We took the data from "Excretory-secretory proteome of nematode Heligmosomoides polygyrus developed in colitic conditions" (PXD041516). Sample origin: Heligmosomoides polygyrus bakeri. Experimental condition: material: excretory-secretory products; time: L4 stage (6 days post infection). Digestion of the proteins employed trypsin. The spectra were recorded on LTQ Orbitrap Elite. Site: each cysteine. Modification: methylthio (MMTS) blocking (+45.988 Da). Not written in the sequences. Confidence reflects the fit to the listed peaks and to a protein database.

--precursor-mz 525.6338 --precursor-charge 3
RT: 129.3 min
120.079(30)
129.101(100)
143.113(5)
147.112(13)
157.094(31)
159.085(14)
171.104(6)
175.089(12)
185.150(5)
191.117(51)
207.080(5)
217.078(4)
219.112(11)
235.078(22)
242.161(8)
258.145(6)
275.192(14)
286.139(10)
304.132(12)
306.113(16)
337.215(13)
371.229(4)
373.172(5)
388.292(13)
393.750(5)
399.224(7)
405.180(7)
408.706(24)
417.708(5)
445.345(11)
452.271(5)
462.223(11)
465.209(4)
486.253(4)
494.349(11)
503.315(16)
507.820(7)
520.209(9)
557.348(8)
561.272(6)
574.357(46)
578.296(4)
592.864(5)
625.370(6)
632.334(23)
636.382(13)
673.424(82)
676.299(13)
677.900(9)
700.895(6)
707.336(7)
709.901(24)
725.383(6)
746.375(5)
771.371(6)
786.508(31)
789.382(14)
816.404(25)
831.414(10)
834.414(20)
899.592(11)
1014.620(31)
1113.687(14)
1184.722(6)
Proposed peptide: GVM(ox)SAVDLIVADLKK
Reliability: very high
Lower-ranked matches: none
Theoretical neutral mass: 1573.8749 Da; Precursor mass error: +2.9 ppm; Intensity explained: 57%; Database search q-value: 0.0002; Order not fixed by the main ion series: G1-V2, L13-K14
Peak identities:
147.112 → y(1)
388.292 → y(3)
503.315 → y(4)
574.357 → y(5)
673.424 → y(6)
337.215 → y(6)++
786.508 → y(7)
899.592 → y(8)
1014.620 → y(9)
1113.687 → y(10)
557.348 → y(10)++
1184.722 → y(11)
592.864 → y(11)++
636.382 → y(12)++
709.901 → y(13)++
304.132 → b(3)
561.272 → b(6)
676.299 → b(7)
789.382 → b(8)
677.900 → y(13)-CH4SO++
700.895 → y(13)-H2O++
725.383 → b(8)-CH4SO
771.371 → b(8)-H2O
129.101 → a(2)
258.145 → internal SAV
286.139 → internal AVD
306.113 → internal M(ox)SA
373.172 → internal SAVD
399.224 → internal AVDL
405.180 → internal VM(ox)SA